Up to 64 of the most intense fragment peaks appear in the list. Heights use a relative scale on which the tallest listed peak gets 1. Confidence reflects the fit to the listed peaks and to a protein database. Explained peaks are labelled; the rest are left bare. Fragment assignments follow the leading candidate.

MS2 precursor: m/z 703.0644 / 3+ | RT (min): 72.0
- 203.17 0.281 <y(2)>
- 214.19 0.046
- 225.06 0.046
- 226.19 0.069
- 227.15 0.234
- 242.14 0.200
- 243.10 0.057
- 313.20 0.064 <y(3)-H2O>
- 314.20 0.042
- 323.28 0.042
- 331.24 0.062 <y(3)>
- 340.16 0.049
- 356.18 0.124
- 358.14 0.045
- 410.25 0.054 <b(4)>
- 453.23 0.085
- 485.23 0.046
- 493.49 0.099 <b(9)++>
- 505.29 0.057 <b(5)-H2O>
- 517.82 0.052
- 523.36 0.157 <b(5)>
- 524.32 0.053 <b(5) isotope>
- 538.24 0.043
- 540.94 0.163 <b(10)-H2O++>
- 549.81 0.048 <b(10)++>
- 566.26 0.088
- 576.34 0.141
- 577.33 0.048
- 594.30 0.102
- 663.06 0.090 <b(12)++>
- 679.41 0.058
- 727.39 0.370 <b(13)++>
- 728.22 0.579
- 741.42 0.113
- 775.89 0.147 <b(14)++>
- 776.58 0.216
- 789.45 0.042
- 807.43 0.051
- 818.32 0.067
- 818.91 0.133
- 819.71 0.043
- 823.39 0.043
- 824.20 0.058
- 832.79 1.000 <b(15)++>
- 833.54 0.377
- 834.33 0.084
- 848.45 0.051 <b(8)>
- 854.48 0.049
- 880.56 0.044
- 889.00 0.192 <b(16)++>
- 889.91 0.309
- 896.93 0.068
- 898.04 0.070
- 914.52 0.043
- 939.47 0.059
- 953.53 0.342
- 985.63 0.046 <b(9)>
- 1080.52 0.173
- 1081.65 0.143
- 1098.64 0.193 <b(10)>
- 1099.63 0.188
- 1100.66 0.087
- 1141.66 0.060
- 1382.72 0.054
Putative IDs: {"SPPKIPEVHIPEEPILQLA": 0.50, "SPPKIPEVHIPEEPLLQLA": 0.50}
I/L variants: identical fragment masses.
Neutral mass: 2106.171 Da

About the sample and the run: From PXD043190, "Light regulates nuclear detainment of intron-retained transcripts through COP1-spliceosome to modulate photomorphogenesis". Sampled organism(s): Arabidopsis thaliana. Sample details: genotype: DCS6 overexpression (YFP tag); treatment: immunoprecipitation bait DCS6 (YFP tag). Protease for the digest: trypsin. Instrument: Orbitrap Fusion (fragmentation by HCD). Expect fragment mass errors of up to 0.5 m/z.